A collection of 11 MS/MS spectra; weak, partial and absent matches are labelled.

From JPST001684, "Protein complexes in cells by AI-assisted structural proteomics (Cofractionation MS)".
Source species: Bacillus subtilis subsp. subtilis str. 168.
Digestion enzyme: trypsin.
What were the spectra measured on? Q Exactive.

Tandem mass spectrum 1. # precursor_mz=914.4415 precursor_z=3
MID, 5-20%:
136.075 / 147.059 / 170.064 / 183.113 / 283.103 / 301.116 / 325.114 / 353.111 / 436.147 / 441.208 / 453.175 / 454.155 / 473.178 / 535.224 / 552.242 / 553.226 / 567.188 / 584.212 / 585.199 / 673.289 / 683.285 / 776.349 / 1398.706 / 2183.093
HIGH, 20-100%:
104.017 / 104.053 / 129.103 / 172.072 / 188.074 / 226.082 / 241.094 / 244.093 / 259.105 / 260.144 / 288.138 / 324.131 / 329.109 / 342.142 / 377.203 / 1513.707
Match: C[+71.0371]ISNAAAGILDQPLSHDEVMEVTEK, 0.50
Neutral mass: 2740.303 Da
Peak assignments: a2 (260.144), imm(M) (104.053), y1-H2O (129.103), y13 (1513.707), y3 (377.203), b2 (288.138), a1 (147.059)

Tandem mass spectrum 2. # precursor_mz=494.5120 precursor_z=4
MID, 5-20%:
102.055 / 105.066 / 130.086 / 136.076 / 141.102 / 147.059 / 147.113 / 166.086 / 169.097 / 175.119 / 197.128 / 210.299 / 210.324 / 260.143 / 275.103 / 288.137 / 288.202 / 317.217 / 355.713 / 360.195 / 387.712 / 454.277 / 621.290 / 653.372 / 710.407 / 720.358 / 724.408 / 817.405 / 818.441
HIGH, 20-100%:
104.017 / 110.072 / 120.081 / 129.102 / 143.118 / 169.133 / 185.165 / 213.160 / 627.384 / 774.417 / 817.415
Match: LC[+71.0371]EGLNHLGEIAAQHGLK as its M+1 isotope, 0.90
Protein match: Inosose dehydratase (iolE, P42416)
Neutral mass: 1974.019 Da (M+1 peak)
Peak assignments: imm(H) (110.072), y1-H2O (129.102), y1 (147.113), y1-NH3 (130.086), a2 (260.143), y6 (653.372), y7 (724.408), y4 (454.277), b2 (288.137), y3 (317.217), imm(E) (102.055)

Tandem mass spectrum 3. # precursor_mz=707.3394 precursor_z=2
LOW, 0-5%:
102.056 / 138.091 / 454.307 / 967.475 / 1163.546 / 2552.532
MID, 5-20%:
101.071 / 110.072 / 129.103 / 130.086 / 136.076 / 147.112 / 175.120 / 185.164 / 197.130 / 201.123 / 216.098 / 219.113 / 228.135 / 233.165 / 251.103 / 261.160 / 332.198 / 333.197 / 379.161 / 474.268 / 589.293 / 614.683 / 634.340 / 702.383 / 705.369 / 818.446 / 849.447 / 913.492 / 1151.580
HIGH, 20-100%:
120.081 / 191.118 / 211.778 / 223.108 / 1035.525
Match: SYQWFLDEGLR, 0.90
Calculated mass: 1412.6725 Da
Explained intensity: 56%
Protein match: DNA-directed RNA polymerase subunit beta (rpoB, P37870)
Neutral mass: 1412.664 Da
Peak assignments: imm(F) (120.081), a2 (223.108), y8 (1035.525), imm(Q) (101.071), y1 (175.120), y7 (849.447), int FL-CO (233.165), int FL (261.160), b3 (379.161), imm(Y) (136.076), b2 (251.103), y4 (474.268), y5 (589.293), y6 (702.383), imm(E) (102.056)

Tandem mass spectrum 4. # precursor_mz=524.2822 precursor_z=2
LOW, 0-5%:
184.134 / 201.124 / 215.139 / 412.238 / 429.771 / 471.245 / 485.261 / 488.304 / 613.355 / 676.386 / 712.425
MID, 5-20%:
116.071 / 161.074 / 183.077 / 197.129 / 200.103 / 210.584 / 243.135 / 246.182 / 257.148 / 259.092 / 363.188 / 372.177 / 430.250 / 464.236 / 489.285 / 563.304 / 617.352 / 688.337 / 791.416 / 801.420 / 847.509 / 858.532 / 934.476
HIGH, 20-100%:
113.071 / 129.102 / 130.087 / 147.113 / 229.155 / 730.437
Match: IE(me)DIVTSEK, 0.90
Calculated mass: 1046.5496 Da
Explained intensity: 57%
Protein match: Citrate synthase 2 (citZ, P39120)
Neutral mass: 1046.550 Da
Peak assignments: y1-H2O (129.102), y1 (147.113), a2 (229.155), y1-NH3 (130.087), y7 (791.416), b3 (372.177), y4 (464.236), y8 (934.476), b2 (257.148), y5 (563.304), y3 (363.188), b4 (485.261), y6 (676.386), int E(me)DIV (471.245)

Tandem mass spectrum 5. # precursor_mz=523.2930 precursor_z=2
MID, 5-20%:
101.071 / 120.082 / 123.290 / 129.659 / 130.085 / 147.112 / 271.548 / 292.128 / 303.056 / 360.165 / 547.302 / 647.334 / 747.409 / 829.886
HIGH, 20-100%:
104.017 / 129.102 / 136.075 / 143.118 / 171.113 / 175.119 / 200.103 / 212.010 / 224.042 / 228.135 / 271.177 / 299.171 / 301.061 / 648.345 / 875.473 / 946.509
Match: VAGAVTGLW(ox)R, 0.75
Neutral mass: 1044.571 Da
Peak assignments: a2 (143.118), y8 (875.473), b2 (171.113), b3 (228.135), y5 (648.345), y1 (175.119), y9 (946.509), a4 (271.177), int AGA (200.103), b4 (299.171), y6 (747.409), y4 (547.302), y2-NH3 (360.165)

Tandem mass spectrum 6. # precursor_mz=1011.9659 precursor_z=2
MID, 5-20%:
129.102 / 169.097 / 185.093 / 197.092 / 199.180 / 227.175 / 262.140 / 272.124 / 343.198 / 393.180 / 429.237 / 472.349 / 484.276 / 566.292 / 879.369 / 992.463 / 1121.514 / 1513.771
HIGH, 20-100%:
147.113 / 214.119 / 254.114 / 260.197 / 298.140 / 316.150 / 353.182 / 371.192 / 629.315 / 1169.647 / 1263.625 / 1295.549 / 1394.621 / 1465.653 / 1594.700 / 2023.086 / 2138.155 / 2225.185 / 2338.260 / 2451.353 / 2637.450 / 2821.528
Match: N[+0.9840]SLIEAVC[+71.0371]ELDEELMDK, 0.90
Protein match: Elongation factor G (fusA, P80868)
Neutral mass: 2021.917 Da
Peak assignments: y10 (1295.549), b3 (316.150), b3-H2O (298.140), y13 (1594.700), y12 (1465.653), y11 (1394.621), b6 (629.315), y1 (147.113), b4 (429.237), y3 (393.180), y8 (992.463), y1-H2O (129.102), y7 (879.369), y2 (262.140), y9 (1121.514)

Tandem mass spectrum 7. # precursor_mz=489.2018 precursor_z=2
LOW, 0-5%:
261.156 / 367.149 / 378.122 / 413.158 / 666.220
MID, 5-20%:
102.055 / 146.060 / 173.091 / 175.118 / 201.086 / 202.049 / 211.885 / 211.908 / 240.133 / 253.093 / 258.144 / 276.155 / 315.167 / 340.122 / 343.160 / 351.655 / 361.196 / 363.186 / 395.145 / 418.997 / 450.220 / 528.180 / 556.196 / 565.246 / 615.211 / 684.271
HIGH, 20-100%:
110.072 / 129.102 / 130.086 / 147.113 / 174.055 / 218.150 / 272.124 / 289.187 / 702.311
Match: GW(diox)HDSSEK, 0.90
Calculated mass: 976.3886 Da
Explained intensity: 60%
Protein match: Alkyl hydroperoxide reductase C (ahpC, P80239)
Neutral mass: 976.389 Da
Peak assignments: y1-H2O (129.102), y1 (147.113), y1-NH3 (130.086), imm(H) (110.072), y6 (702.311), y4 (450.220), y5 (565.246), int HD (253.093), y2-H2O (258.144), imm(E) (102.055), y3 (363.186), b4 (528.180), b3-H2O (395.145), y2 (276.155), b5 (615.211), y6(2+) (351.655), b3 (413.158)

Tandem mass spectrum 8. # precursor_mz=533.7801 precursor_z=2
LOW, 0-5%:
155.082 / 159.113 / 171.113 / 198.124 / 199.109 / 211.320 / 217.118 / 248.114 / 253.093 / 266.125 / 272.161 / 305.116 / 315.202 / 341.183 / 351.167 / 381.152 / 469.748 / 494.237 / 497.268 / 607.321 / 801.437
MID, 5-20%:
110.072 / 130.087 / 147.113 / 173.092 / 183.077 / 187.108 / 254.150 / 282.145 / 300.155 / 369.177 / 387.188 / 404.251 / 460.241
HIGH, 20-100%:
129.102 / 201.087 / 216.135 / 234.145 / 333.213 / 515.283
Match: no confident match
Neutral mass: 1065.546 Da

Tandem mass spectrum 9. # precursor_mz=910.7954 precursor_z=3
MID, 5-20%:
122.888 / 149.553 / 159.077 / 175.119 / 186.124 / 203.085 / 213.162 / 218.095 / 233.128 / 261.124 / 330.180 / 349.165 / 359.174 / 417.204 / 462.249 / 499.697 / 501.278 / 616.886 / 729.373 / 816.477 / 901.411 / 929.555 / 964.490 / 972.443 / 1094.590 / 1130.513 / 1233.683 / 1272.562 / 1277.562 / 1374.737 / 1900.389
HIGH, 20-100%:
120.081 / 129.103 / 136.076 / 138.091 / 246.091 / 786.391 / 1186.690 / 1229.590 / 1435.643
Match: HLNVSETSLIFGN[+0.9840]GSDEIIQIIC[+71.0371]R, 0.80
Neutral mass: 2729.364 Da
Peak assignments: imm(F) (120.081), y1 (175.119), y2 (349.165), b10 (1094.590), y3 (462.249), b17(2+) (901.411), y6 (816.477), y7 (929.555), b9-NH3 (964.490)

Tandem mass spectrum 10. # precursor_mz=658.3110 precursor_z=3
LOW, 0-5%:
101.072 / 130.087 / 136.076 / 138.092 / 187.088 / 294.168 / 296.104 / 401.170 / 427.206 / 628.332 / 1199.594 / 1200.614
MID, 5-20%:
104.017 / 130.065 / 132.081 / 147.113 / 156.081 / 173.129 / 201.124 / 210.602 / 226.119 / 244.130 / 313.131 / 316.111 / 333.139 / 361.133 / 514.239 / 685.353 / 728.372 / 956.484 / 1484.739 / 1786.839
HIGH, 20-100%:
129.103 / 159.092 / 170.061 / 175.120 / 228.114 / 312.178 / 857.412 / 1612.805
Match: WC[+71.0371]GAN[+0.9840]GIDKVETLSDHR, 0.90
Protein match: Thiol peroxidase (tpx, P80864)
Neutral mass: 1971.911 Da
Peak assignments: imm(W) (159.092), y2 (312.178), y1 (175.120), y15 (1612.805), y7 (857.412), y6 (728.372), y16 (1786.839), a2 (333.139), y8 (956.484), y13 (1484.739), y4 (514.239), b2 (361.133), int LS (201.124), int DK (244.130), y12(2+) (685.353), int LS-CO (173.129), y10 (1199.594), int N[+0.9840]GID (401.170), y2-H2O (294.168), y3 (427.206)

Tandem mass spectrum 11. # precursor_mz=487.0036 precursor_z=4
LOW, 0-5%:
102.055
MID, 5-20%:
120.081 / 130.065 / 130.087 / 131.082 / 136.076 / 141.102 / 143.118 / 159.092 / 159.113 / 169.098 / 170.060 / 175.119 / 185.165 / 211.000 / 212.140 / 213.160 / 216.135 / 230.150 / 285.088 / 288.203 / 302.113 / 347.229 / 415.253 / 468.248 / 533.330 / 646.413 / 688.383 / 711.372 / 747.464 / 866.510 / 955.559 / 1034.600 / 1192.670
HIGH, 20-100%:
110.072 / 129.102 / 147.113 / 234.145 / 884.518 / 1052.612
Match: TKWDSDGTPAHTLSVISK as its M+2 isotope, 0.99
Calculated mass: 1941.9796 Da
Explained intensity: 79%
Protein match: Thymidylate synthase 1 (thyA1, P0CI79)
Neutral mass: 1943.985 Da (M+2 peak)
Peak assignments: y1-H2O (129.102), y10 (1052.612), y2 (234.145), y8 (884.518), imm(H) (110.072), y1 (147.113), imm(W) (159.092), y7 (747.464), b2 (230.150), y1-NH3 (130.087), y3 (347.229), y5 (533.330), y8-H2O (866.510), y10-H2O (1034.600), y9 (955.559), y6 (646.413), int VI-CO (185.165), y12-H2O (1192.670), y2-H2O (216.135), b2-H2O (212.140), int PA-CO (141.102), int PA (169.098), int WD (302.113), int VI (213.160)